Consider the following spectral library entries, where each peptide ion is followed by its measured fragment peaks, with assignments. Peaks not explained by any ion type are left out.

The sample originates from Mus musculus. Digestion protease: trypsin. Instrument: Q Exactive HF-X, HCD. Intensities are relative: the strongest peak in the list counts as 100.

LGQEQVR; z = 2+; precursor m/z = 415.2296
```
72.0815,10% immonium V
84.0451,9% immonium E-H2O
86.0970,100% immonium L/I
101.0714,13% immonium Q
171.1127,10% b2
175.1189,22% y1
274.1864,6% y2
321.1723,8% y5-H2O++
358.6873,3% y6++
402.2461,8% y3
531.2886,14% y4
642.3203,3% y5-NH3
659.3472,10% y5
716.3675,27% y6
```
Estimated confidence: 99%

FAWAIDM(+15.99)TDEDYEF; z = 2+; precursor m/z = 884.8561
```
136.0759,100% immonium Y
159.0919,40% immonium W
166.0864,33% y1
277.1185,46% y2-H2O
293.1125,14% internal-YE
329.1590,6% internal-AWA
360.1038,3% internal-DED
364.1171,5% internal-DM(+15.99)T
405.1920,20% b3
408.1409,5% internal-EDY
461.1485,5% internal-TDED
476.2296,35% b4
561.3207,7% a5
589.3145,10% b5
686.3295,2% b6-H2O
704.3383,5% b6
1067.4497,2% b9
```
Estimated confidence: 99%